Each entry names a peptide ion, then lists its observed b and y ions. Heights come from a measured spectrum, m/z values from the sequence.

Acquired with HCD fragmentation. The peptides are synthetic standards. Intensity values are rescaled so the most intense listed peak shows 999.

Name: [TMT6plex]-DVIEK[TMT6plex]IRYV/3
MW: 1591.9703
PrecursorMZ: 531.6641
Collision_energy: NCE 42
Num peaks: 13
118.086 83 y1+
281.150 150 y2+
345.197 575 b1+
437.251 83 y3+
454.300 158 y5++
522.329 999 b5++
550.335 92 y4+
557.350 341 b3+
575.363 283 y7++
578.871 225 b6++
624.898 366 y8++
686.392 266 b4+
1036.635 67 y6+

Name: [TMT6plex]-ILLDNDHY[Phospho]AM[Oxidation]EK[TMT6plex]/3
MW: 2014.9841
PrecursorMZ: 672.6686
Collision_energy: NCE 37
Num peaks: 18
343.254 350 b1+
376.276 549 y1+
456.338 280 b2+
505.318 320 y2+
525.793 639 b7++
552.243 140 y6++
569.422 190 b3+
647.308 589 b8++
652.354 110 y3+
682.826 220 b9++
684.449 509 b4+
723.391 190 y4+
756.344 30 b10++
798.492 120 b5+
913.519 999 b6+
966.421 90 y5+
1050.578 50 b7+
1293.608 20 b8+

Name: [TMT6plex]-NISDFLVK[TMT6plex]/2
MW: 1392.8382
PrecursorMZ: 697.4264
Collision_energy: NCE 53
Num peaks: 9
344.213 999 b1+
376.276 300 y1+
457.297 150 b2+
475.344 120 y2+
544.329 70 b3+
588.428 20 y3+
659.356 529 b4+
735.497 20 y4+
806.425 60 b5+

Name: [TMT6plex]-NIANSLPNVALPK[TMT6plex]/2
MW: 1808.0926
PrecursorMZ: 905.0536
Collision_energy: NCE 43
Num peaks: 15
344.213 699 b1+
376.276 240 y1+
457.297 330 b2+
473.328 999 y2+
528.334 240 b3+
586.413 80 y3+
641.390 10 y10++
642.377 280 b4+
657.450 40 y4+
729.409 320 b5+
756.518 10 y5+
842.493 160 b6+
967.614 30 y7+
1053.589 30 b8+
1152.657 10 b9+

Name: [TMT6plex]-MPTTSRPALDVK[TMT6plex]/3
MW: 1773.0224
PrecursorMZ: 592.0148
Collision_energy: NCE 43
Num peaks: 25
361.211 999 b1+
376.276 509 y1+
436.276 50 y6++
452.250 120 b6++
458.263 30 b2+
475.344 869 y2+
536.295 30 b8++
557.843 30 y8++
559.311 150 b3+
590.371 290 y3+
592.837 20 b9++
608.367 20 y9++
650.350 240 b10++
658.890 30 y10++
660.359 120 b4+
699.884 20 b11++
703.455 140 y4+
707.417 320 y11++
747.391 60 b5+
774.492 80 y5+
871.545 300 y6+
1071.582 20 b8+
1184.666 20 b9+
1299.693 20 b10+
1413.826 10 y11+

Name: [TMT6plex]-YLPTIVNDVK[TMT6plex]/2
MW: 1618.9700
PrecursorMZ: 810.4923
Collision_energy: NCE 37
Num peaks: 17
376.276 320 y1+
393.234 999 b1+
475.344 539 y2+
506.318 669 b2+
557.837 10 y8++
590.371 100 y3+
603.370 20 b3+
704.418 330 b4+
803.482 180 y5+
817.502 110 b5+
916.570 110 b6+
1017.614 40 y7+
1030.613 20 b7+
1114.667 380 y8+
1145.640 100 b8+
1227.751 70 y9+
1244.709 20 b9+

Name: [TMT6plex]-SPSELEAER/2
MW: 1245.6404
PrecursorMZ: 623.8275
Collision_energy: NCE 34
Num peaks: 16
175.119 899 y1+
304.162 30 y2+
317.202 999 b1+
375.199 519 y3+
465.730 40 y8++
501.287 80 b3+
504.241 40 y4+
617.325 280 y5+
630.330 430 b4+
743.414 240 b5+
746.368 40 y6+
833.400 70 y7+
872.456 440 b6+
930.453 689 y8+
943.493 200 b7+
1072.536 300 b8+

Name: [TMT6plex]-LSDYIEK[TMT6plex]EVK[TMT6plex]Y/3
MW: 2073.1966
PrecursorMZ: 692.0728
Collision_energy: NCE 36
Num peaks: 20
343.254 340 b1+
430.286 100 b2+
539.339 340 y2+
545.313 999 b3+
562.858 340 y5++
627.379 170 y6++
638.407 310 y3+
654.384 180 b7++
683.921 180 y7++
708.377 330 b4+
718.906 460 b8++
765.453 939 y8++
767.450 250 y4+
768.440 320 b9++
821.461 230 b5+
822.966 130 y9++
866.482 659 y10++
1124.708 70 y5+
1253.751 100 y6+
1436.804 30 b8+